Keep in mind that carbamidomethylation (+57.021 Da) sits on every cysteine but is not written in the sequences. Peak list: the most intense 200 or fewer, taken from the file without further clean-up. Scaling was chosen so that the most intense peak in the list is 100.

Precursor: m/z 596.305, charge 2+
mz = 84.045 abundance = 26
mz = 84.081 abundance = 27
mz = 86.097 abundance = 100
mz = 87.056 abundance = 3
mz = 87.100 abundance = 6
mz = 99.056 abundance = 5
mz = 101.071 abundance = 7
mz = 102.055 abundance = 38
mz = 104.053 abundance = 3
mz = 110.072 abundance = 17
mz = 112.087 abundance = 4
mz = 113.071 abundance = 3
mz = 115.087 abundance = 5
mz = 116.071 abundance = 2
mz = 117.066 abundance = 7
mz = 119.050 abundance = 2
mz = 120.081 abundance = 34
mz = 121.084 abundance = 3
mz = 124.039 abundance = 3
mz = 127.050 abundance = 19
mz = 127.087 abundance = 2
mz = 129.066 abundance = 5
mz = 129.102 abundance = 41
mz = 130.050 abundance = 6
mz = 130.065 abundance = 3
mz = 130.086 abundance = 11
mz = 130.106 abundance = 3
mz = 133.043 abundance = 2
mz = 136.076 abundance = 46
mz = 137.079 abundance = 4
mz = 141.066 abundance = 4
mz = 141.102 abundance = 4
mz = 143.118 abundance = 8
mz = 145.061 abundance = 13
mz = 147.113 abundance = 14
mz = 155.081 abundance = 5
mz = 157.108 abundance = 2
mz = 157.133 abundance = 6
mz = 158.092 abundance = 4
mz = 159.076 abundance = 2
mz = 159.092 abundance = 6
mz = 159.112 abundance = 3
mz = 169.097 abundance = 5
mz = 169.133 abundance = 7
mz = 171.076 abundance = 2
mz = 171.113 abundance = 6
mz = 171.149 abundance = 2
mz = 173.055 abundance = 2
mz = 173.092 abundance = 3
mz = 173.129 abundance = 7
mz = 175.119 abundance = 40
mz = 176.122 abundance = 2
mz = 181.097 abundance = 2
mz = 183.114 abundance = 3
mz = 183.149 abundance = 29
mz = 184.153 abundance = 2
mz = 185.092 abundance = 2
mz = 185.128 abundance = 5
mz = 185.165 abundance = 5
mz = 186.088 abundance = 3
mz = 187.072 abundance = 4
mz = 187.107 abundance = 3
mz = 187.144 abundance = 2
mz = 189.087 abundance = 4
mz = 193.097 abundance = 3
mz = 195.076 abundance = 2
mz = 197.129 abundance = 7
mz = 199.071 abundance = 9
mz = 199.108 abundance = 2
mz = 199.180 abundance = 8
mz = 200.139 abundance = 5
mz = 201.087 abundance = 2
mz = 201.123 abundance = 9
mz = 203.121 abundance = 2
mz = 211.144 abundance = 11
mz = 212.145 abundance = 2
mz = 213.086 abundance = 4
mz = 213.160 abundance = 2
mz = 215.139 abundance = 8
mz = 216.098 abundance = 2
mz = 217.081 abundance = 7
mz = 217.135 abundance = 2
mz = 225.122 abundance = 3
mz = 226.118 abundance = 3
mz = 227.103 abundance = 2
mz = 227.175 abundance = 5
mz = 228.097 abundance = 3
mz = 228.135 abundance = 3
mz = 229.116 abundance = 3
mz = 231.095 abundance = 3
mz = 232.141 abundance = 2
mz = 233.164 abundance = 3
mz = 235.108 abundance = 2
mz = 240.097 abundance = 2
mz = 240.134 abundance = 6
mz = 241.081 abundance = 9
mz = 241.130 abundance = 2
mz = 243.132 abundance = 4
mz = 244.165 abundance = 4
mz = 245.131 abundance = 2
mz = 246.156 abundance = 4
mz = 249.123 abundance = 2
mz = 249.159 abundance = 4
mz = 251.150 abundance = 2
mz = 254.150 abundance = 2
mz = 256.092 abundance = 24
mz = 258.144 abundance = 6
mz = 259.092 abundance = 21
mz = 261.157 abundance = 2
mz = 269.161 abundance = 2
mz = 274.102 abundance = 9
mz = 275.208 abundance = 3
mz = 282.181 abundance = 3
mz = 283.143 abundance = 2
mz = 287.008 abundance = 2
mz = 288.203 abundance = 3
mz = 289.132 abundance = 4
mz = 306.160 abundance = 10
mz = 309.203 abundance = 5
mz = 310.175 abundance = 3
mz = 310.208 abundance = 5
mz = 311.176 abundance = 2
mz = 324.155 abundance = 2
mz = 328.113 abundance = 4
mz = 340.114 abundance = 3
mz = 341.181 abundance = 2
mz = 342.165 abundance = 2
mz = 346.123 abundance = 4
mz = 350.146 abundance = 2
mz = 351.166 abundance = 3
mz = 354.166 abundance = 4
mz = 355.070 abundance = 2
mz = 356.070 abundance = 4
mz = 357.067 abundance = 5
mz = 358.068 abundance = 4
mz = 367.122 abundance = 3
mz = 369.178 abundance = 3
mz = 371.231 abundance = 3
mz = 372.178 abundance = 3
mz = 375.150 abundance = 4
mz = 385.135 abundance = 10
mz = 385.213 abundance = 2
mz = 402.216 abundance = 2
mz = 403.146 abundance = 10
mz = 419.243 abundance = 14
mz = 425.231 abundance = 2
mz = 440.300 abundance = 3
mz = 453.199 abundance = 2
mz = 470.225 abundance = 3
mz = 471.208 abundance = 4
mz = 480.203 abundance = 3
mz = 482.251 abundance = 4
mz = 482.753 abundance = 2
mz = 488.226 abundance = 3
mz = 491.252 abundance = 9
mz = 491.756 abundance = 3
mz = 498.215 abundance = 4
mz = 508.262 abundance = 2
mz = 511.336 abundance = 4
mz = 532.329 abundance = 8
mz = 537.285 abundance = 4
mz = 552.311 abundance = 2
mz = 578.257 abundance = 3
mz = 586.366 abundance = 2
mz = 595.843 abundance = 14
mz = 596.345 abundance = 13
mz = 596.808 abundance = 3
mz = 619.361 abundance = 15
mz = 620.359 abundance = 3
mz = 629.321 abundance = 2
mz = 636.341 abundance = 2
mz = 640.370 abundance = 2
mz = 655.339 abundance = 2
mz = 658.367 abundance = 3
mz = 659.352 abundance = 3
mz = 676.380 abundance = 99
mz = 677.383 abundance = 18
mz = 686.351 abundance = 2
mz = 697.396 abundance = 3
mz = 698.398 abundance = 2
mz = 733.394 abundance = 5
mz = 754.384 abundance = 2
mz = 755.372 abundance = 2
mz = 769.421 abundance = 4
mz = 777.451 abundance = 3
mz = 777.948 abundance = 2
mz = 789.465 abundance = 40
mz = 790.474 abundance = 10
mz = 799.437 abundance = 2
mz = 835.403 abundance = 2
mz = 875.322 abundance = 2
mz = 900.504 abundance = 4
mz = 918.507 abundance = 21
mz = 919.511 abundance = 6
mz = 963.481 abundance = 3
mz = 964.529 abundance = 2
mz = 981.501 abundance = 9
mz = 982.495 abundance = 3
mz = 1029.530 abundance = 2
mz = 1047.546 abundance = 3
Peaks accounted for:
* 86.097 = L/I immonium
* 676.380 = y6
* 175.119 = y1
* 789.465 = y7
* 102.055 = E immonium
* 84.045 = E-H2O immonium
* 256.092 = b3-H2O
* 259.092 = EE internal
* 918.507 = y8
* 127.050 = b2-H2O
* 677.383 = y6 isotope
* 619.361 = y5
* 419.243 = y3
* 145.061 = b2
* 306.160 = y2
* 403.146 = b4
* 790.474 = y7 isotope
* 385.135 = b4-H2O
* 201.123 = SI internal
* 274.102 = b3
* 241.081 = EE-H2O internal
* 199.071 = SE-H2O internal
* 199.180 = IL-CO internal
* 532.329 = y4
* 143.118 = LG-CO internal
* 215.139 = EL-CO internal
* 217.081 = SE internal
* 173.129 = SI-CO internal
* 117.066 = a2
* 240.134 = LGS-H2O internal
* 87.100 = L/I immonium isotope
* 919.511 = y8 isotope
* 258.144 = LGS internal
* 171.113 = LG internal
* 227.175 = IL internal
* 346.123 = SEE internal
* 158.092 = y1-NH3
* 354.166 = EEL-H2O internal
* 112.087 = R-NH3 immonium
* 289.132 = y2-NH3
* 328.113 = SEE-H2O internal
* 243.132 = EL internal
* 189.087 = SE-CO internal
* 900.504 = y8-H2O
* 375.150 = a4
* 498.215 = b5-H2O
* 1047.546 = y9
* 225.122 = EL-H2O internal
* 372.178 = EEL internal
* 104.053 = M immonium
* 659.352 = y6-NH3
* 183.114 = SI-H2O internal
* 658.367 = y6-H2O
* 371.231 = LGSI internal
* 620.359 = y5 isotope
* 402.216 = y3-NH3
* 1029.530 = y9-H2O
* 176.122 = y1 isotope
* 157.108 = y1-H2O
* 217.135 = LM-CO internal
* 245.131 = LM internal
Call: GSEELGSILMR 99%
Mods: none; Chemical formula: C49H86N14O18S; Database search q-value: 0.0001; Observed mass: 1190.595 Da; Order not fixed by the main ion series: G1-S2

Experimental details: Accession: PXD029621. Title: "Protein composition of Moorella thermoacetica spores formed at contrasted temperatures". The origin of the sample is Moorella thermoacetica ATCC 39073. The sample: strain: ATCC 39073; material: spores; treatment: sporulation at 55 °C; medium: meat liver agar; extract: total spore protein extract. Digestion enzyme: trypsin. Spectra from Exactive Plus, fragmentation method HCD.